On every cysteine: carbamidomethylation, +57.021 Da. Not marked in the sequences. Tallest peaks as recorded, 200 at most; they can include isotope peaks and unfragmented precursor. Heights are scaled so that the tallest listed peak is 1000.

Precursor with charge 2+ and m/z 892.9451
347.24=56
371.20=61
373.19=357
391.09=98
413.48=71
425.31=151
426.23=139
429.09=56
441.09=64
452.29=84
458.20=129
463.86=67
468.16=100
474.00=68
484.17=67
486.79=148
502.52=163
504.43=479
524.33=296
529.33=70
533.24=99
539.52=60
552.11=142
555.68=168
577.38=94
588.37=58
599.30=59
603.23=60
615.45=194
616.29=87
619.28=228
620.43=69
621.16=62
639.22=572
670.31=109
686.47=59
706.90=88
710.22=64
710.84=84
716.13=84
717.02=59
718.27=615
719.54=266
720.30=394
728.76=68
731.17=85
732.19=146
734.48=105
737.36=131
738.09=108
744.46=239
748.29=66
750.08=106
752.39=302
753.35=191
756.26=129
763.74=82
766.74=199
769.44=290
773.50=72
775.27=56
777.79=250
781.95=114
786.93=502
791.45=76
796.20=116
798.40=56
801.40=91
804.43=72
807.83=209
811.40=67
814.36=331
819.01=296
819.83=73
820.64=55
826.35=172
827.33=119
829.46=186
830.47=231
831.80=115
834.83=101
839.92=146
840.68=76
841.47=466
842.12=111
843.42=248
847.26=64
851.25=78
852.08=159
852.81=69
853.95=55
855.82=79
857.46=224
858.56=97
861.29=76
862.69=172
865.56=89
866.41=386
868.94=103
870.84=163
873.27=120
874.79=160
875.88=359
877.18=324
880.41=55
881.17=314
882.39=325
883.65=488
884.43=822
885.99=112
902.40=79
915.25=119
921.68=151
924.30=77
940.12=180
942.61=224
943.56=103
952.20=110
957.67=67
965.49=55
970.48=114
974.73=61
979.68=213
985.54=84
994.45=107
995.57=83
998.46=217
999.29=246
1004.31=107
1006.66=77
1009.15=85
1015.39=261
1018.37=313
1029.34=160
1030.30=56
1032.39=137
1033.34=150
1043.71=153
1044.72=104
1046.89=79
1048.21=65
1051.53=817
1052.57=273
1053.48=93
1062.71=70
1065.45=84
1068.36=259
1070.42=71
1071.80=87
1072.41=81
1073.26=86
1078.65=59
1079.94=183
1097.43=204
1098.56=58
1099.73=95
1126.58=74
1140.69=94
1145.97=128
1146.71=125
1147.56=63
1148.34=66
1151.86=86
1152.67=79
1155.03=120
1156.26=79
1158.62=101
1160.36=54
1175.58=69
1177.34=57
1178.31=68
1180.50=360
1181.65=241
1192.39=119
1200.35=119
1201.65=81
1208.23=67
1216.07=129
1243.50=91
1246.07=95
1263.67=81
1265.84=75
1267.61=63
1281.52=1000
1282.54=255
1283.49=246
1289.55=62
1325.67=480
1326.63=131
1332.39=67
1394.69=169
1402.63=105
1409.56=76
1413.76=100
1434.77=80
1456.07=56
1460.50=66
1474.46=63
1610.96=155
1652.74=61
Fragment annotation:
425.31: y3 +IHR
524.33: y4 +V
639.22: y5 +D
752.39: y6 +L
865.56: y7 +I
994.45: y8 +E
1051.53: y9 +G
1180.50: y10 +E
1281.52: y11 +T
1394.69: y12 +I
391.09: b3 +CET
504.43: b4 +I
791.45: b7 +TEG
1033.34: b9 +EI
373.19: b3-H2O
716.13: b6-H2O
902.40: b8-H2O
1015.39: b9-H2O
1243.50: b11-H2O
883.65: p-H2O++
753.35: y6 isotope
995.57: y8 isotope
1052.57: y9 isotope
1181.65: y10 isotope
1282.54: y11 isotope
Best match: CETITEGEILDVIHR (0.99)
Formula: C75H125N21O27S; Precursor mass error: -1.0 ppm; Intensity explained: 23%; Bonds covered: 10 of 14

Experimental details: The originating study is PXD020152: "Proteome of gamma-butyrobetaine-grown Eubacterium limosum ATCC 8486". Sampled organism(s): Eubacterium limosum. Conditions of this sample: strain: ATCC 8486; genome: CP019962.1; material: cells; treatment: gamma-butyrobetaine as growth substrate; dose: 50 mM; medium: defined anaerobic low salt medium. For digestion, trypsin was used. The instrument was Orbitrap Fusion. Fragment m/z values are accurate only to about 0.5.